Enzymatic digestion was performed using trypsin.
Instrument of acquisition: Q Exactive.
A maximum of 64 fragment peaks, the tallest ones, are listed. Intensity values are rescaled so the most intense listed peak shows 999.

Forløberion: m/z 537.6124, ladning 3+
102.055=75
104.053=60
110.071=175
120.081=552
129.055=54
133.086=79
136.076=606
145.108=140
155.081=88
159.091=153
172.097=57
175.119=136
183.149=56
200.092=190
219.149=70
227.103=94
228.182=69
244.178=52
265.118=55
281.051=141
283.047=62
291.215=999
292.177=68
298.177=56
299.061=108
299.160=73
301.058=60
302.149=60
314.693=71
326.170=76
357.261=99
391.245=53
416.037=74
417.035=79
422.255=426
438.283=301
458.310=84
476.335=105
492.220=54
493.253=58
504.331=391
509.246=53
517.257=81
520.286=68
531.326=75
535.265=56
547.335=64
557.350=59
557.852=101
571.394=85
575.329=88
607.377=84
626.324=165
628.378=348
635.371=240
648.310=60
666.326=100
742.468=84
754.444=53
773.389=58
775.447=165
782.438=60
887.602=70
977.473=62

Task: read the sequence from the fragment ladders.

Precursor m/z 537.6124 at 3+ works out to 1609.815 Da neutral mass.

Take water plus a proton (19.018) as the start and read the y series from the C-terminus:
y1 291.215: +272.197 = K(+144.10)
y2 422.255: +131.040 = M
y4 666.326: +244.071 = a gap consistent with D + E, or M(+15.99) + P
Mass difference, last y ion to MH+: 944.50 = a stretch of undetermined residues

The b series is read from the N-terminus and starts from a proton (1.007):
b1 244.178: +243.171 = V with the terminal +144.10
b2 357.261: +113.083 = L/I
b3 504.331: +147.070 = F
b4 635.371: +131.040 = M
b5 782.438: +147.067 = F

Given the precursor mass, the b ion at 782.438 and the y ion at 666.326 break bonds that are 163.07 apart: Y

Combined: (+144.10)-VLFMFY[244.071 Da]MK(+144.10). These steps give only the mass of each gap. L stands for leucine or isoleucine, which have the same mass.

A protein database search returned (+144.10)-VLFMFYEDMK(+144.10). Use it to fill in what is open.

The gap of 244.071 is ED, calculated 244.070.
Total: 1609.813 Da calculated, 1609.815 Da from the precursor.

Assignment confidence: 99%
Fragment assignments:
imm. E 102.06
imm. M 104.05
imm. F 120.08
imm. Y 136.08
cleaved tag 145.11
b(1) 244.18
y(1) 291.22
b(2) 357.26
y(2) 422.26
a(3) 476.34
b(3) 504.33
a(4) 607.38
b(4) 635.37
y(4)-H2O 648.31
y(4) 666.33
a(5) 754.44
b(5) 782.44